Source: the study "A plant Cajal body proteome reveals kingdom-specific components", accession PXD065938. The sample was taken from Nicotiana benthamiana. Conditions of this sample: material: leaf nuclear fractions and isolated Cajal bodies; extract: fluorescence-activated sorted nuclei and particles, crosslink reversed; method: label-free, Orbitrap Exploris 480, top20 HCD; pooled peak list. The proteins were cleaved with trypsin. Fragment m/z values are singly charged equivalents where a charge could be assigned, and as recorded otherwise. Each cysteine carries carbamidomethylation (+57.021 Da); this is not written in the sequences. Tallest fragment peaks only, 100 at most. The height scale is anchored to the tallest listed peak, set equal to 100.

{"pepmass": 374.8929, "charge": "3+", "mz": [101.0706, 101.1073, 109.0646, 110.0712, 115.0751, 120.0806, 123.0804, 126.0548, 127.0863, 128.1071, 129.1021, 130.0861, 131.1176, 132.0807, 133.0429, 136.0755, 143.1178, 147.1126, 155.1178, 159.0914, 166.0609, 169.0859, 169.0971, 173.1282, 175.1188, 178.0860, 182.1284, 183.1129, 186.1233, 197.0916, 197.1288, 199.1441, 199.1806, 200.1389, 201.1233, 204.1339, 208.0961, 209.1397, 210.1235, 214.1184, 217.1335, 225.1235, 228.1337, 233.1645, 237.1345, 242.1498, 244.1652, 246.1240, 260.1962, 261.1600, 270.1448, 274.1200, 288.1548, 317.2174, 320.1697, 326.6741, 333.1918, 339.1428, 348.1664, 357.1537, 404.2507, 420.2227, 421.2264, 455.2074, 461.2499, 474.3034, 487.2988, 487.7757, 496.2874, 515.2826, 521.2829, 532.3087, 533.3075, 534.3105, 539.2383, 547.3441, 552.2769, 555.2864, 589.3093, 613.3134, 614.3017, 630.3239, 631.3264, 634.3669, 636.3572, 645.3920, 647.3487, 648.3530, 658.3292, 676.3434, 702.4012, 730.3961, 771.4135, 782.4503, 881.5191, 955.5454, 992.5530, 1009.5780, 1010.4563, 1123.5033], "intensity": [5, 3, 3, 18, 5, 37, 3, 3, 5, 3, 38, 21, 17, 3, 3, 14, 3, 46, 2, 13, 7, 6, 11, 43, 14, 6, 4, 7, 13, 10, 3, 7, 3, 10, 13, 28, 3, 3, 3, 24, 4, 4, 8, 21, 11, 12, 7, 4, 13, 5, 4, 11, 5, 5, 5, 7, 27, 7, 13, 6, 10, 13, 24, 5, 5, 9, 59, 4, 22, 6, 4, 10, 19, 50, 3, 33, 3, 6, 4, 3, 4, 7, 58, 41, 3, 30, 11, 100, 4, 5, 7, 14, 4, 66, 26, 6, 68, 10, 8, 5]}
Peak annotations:
147.1126  y1
204.1339  y2
317.2174  y3
404.2507  y4
532.3087  y5
645.3920  y6
782.4503  y7
881.5191  y8
1009.5780  y9
242.1498  b2
129.1021  y1-H2O
130.0861  y1-NH3
186.1233  y2-H2O
515.2826  y5-NH3
992.5530  y9-NH3
496.2874  y9-H2O^2
225.1235  b2-NH3
461.2499  b4-NH3
101.0706  imm(Q)
101.1073  imm(K)
110.0712  imm(H)
Interpretation: LQVHLQSIGK, 99%
Modifications: none | Chemical formula: C50H87N15O14 | Precursor error: +1.0 ppm | Explained intensity: 32% | Bond coverage: 9 of 9 | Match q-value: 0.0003 | Protein match: Nuclear pore complex protein TPRa (NbTPRa, W6JLY5) | Observed mass: 1121.657 Da